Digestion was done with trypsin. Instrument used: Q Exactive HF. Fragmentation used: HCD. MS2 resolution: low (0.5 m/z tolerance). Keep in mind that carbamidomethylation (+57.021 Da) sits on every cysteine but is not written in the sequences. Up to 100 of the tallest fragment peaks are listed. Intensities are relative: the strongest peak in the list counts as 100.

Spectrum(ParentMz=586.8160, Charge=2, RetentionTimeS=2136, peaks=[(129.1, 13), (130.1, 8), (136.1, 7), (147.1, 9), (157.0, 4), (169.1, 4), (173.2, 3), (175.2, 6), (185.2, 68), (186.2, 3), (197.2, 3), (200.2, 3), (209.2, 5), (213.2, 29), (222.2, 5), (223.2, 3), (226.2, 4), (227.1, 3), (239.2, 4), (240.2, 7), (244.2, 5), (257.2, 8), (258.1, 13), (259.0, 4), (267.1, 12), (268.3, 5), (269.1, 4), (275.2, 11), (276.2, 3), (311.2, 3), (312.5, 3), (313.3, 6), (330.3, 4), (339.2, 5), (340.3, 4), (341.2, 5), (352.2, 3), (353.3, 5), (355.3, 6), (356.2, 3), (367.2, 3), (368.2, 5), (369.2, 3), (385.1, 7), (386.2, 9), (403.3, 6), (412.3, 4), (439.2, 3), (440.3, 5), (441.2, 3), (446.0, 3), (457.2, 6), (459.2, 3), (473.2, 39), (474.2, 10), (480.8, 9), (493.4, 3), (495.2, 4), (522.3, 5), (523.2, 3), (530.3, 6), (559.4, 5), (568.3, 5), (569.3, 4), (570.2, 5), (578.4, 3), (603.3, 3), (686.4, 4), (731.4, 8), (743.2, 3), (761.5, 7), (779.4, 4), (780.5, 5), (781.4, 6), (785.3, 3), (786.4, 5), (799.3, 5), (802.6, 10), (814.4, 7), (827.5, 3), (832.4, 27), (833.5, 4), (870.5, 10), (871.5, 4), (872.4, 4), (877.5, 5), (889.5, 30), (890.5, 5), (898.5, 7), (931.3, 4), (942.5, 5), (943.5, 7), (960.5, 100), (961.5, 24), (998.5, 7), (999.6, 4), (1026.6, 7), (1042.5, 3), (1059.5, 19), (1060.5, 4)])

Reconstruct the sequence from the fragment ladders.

The uncharged mass of the precursor at m/z 586.8160 (2+) is 1171.617 Da.

y ions, from the C-terminus, starting at water plus a proton (19.018):
y1 147.1: +128.1 = K/Q
y2 275.2: +128.1 = K/Q
y(n) 603.3: +328.1 = an unread stretch
y(n) 731.4: +128.1 = K/Q
y(n) 1059.5: +328.1 = an unread stretch
Spacing between the final y ion and MH+: 113.1 = L/I

b series (read from the N-terminus; start 1.007, a proton):
b2 185.2: +184.2 = a gap that fits A + L/I, or P + S (order open)
b3 313.3: +128.1 = K/Q
b(n) 827.5: +514.2 = an unread stretch
b(n) 898.5: +71.0 = A
b(n) 1026.6: +128.1 = K/Q
MH+ minus water minus the last b ion: 128.0 = K/Q

Between the cleavages of b 185.2 and y 1059.5, by the precursor mass: 71.1 = A
Between the cleavages of b 313.3 and y 731.4, by the precursor mass: 128.9 = E
Between the cleavages of b 827.5 and y 603.3, by the precursor mass: 257.2 = a gap that fits A + W, or C(+57.02) + P, or E + K/Q, or R + T (order open)

So far the sequence reads LA(K/Q)E(K/Q)(257.2 Da)A(K/Q)(K/Q), with masses in place of the unread parts. Leu and Ile weigh the same, so both are written L.

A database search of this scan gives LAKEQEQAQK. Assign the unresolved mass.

The gap of 257.2 is EQ, calculated 257.101.
The peptide's calculated mass is 1171.620 Da.

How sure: high, 99%
Ions assigned: 147.1 y1; 275.2 y2; 603.3 y5; 731.4 y6; 1059.5 y9; 185.2 b2; 313.3 b3; 827.5 b7; 898.5 b8; 1026.6 b9; 129.1 y1-H2O; 257.2 y2-H2O; 258.1 y2-NH3; 457.2 y4-NH3; 1042.5 y9-NH3; 870.5 a8; 1060.5 y9 13C